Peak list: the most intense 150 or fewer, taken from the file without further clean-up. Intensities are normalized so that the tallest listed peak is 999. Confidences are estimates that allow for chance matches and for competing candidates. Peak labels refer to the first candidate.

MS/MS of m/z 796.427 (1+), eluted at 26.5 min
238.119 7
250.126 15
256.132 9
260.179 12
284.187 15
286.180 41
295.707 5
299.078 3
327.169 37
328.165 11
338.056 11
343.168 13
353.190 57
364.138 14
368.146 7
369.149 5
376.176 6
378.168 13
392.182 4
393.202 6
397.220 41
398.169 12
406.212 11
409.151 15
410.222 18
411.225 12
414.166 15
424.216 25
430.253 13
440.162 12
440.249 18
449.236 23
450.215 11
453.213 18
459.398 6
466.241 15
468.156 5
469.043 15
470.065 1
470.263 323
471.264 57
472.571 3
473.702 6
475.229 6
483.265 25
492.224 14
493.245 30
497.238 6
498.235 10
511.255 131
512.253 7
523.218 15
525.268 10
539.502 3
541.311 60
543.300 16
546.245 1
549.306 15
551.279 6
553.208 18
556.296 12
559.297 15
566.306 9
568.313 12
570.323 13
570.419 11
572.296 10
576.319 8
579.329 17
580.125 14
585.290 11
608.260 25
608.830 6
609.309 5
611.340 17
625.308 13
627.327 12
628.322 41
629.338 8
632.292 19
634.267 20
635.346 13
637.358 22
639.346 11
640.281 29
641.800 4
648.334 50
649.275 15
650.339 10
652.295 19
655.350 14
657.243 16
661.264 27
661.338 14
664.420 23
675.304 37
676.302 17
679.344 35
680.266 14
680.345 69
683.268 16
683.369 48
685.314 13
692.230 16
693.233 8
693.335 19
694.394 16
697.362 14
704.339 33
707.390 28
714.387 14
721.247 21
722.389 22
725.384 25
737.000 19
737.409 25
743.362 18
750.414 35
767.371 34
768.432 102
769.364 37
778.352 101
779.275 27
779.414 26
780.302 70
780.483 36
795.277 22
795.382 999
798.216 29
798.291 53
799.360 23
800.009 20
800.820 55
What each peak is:
  286.180 y_3
  470.263 y_5
  541.311 y_6
  628.322 y_7
  725.384 y_8
  256.132 b_3
  327.169 b_4
  424.216 b_5
  511.255 b_6
  679.344 b_8
  707.390 y_8-H2O
  406.212 b_5-H2O
  493.245 b_6-H2O
  661.338 b_8-H2O
  483.265 a_6
  779.414 p-NH3
  343.168 int SAPS
  471.264 y_5 13C
  512.253 b_6 13C
Top candidate: APSAPSPAV - near certain, 99%
Calculated monoisotopic mass: 795.4127 Da
Intensity explained: 23%
Cleavages seen: 7 of 8
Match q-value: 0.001
Source protein: Max-binding protein MNT (MNT, Q99583)
Protein's organism: Homo sapiens
Neutral mass: 795.420 Da

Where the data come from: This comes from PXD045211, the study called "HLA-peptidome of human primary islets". The sample analysed here came from Homo sapiens. Conditions of this sample: material: pancreatic islets; clinical group: non-diabetic donor; treatment: none (untreated); extract: HLA class I-bound peptides (W6/32 immunoprecipitation). The workflow contained no protease digestion step. The instrument in this experiment was timsTOF SCP.